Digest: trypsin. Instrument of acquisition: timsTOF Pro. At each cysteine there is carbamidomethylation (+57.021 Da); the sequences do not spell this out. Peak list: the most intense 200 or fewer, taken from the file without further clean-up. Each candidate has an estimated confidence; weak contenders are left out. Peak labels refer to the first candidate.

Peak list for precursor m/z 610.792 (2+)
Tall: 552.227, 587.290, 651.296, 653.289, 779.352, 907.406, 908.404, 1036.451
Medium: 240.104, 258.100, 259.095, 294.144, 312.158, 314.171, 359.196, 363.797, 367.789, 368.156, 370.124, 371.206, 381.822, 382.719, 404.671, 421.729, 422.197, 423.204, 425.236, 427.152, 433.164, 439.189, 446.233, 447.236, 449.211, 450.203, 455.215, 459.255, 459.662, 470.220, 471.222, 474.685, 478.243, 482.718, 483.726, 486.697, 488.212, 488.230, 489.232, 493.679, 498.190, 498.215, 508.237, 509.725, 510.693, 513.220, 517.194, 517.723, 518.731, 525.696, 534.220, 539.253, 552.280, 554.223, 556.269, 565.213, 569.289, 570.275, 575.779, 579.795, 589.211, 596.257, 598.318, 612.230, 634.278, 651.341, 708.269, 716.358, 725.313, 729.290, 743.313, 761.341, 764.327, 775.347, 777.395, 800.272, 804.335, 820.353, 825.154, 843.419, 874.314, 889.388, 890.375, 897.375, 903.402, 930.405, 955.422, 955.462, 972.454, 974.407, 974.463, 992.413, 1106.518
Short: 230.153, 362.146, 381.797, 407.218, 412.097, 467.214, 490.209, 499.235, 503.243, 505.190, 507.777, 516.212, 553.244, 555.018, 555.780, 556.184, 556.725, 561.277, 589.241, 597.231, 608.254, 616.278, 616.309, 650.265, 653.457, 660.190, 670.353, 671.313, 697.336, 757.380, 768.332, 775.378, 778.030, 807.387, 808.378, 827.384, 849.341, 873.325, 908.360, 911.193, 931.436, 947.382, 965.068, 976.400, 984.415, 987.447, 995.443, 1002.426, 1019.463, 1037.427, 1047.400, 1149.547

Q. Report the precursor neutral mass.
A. Applying (m/z − 1.00728) × 2 yields 1219.569 Da.

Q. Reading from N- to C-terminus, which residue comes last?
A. That is lysine (K).

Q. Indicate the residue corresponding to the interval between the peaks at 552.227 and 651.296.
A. The gap comes to 99.069. The residue that fits is valine (V), residue mass 99.068.

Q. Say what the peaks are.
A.
294.144 → y2 +M[Oxidation]K
552.227 → y4 +EE
651.296 → y5 +V
779.352 → y6 +Q
907.406 → y7 +Q
1036.451 → y8 +E
314.171 → b3 +ALE
488.230 → y4-CH4SO
534.220 → y4-H2O
761.341 → y6-H2O
890.375 → y7-NH3
972.454 → y8-CH4SO
509.725 → y8-H2O²⁺
651.341 → b6-H2O
505.190 → VEEM[Oxidation] internal
908.404 → y7 iso1

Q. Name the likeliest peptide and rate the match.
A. ALEQQVEEM[Oxidation]K - almost certain, 99%

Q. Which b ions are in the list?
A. b3.

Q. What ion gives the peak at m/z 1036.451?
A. For m/z 1036.451, the assignment is y8: the last 8 residues (EQQVEEMK), charge 1+.